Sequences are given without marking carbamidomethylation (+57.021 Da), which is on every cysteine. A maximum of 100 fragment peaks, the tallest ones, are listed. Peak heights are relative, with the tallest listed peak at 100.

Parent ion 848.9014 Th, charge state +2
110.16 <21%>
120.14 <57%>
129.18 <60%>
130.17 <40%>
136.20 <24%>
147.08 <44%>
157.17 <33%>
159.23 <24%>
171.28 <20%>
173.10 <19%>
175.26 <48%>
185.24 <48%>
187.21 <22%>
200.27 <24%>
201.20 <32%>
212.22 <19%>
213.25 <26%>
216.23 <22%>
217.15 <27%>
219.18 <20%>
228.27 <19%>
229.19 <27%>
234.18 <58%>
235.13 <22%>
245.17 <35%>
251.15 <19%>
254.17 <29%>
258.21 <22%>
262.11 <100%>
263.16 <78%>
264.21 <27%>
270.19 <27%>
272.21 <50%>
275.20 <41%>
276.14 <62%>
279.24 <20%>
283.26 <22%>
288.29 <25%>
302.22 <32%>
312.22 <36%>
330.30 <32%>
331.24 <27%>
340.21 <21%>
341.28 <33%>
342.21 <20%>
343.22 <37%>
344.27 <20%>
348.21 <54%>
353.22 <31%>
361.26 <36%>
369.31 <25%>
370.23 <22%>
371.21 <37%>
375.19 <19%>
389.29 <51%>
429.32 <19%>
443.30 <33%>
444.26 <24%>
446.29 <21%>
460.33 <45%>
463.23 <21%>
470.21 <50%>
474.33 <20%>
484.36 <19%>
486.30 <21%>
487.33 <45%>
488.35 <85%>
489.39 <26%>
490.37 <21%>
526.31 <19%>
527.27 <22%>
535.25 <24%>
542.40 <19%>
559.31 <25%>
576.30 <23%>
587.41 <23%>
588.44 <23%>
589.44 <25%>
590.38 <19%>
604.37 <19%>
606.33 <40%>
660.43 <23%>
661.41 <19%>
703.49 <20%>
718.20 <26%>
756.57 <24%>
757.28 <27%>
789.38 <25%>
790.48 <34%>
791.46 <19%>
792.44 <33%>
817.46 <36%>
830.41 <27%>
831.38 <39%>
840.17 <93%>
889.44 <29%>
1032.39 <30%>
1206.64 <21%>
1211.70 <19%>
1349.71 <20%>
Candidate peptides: {"LASVDQFRDAMDNSK": "99%"}
Monoisotopic mass: 1695.7886 Da; Precursor mass error: -0.2 ppm; Share of listed intensity explained: 29%; Backbone bonds with an ion: 11 of 14; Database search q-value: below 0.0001; Observed mass: 1695.788 Da
Assignments:
- immonium F, 120.14
- y1-H2O, 129.18
- y1, 147.08
- a2, 157.17
- b2, 185.24
- y2-NH3, 217.15
- y2, 234.18
- b3-H2O, 254.17
- b3, 272.21
- a4, 343.22
- y3, 348.21
- b4-H2O, 353.22
- b4, 371.21
- y4, 463.23
- b5, 486.30
- y9++, 542.40
- y5-H2O, 576.30
- y10++, 606.33
- y14++, 792.44
- precursor-H2O++, 840.17
- b9, 1032.39
- a11, 1206.64
- y10, 1211.70
- b12, 1349.71

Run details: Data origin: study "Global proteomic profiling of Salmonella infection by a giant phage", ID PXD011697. Organism of origin: Salmonella phage SPN3US. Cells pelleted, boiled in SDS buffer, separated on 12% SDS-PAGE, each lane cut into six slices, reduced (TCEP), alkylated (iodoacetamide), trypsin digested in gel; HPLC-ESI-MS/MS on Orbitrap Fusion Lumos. Sample details: material: cells; medium: M9CA medium with glucose. Proteolytic enzyme: trypsin. The instrument in this experiment was Orbitrap Fusion Lumos. Low-resolution MS/MS; allow 0.5 m/z on fragment masses.